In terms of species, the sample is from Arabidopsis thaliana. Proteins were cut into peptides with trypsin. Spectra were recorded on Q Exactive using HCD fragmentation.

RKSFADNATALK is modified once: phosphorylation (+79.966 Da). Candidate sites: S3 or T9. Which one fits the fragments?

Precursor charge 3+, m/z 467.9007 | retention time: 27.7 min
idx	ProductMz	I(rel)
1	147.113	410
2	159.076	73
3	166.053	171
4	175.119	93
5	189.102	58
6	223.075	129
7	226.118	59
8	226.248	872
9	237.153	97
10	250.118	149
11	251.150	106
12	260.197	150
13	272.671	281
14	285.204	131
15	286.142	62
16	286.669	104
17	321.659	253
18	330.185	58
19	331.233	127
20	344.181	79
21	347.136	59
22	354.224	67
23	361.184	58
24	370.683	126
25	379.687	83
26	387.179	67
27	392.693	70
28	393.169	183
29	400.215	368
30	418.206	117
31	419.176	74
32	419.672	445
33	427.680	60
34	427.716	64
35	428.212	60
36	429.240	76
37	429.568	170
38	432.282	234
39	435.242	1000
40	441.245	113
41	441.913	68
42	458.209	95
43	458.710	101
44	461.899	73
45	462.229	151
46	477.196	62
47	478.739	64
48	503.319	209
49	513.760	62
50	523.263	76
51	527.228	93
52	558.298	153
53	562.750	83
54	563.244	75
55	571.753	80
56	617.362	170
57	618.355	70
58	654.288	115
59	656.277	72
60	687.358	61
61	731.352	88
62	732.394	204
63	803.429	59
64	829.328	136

Modified at S3: RKS[Phospho]FADNATALK. The assignment to S3 agrees with y4 at 432.282, y5 at 503.319 and y7 at 732.394, while the assignment to T9 does not.

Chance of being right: 0.99
Ions assigned:
147.11 y1
260.20 y2
331.23 y3
432.28 y4
503.32 y5
617.36 y6
732.39 y7
803.43 y8
285.20 b2
393.17 b6(2+)
571.75 b10(2+)
354.22 b3-H3PO4
251.15 b4-H3PO4(2+)
286.67 b5-H3PO4(2+)
687.36 b6-H3PO4
344.18 b6-H3PO4(2+)
477.20 b8-NH3(2+)
527.23 b9-H2O(2+)
562.75 b10-H2O(2+)
563.24 b10-NH3(2+)
435.24 parent-H3PO4(3+)
461.90 parent-H2O(3+)
462.23 parent-NH3(3+)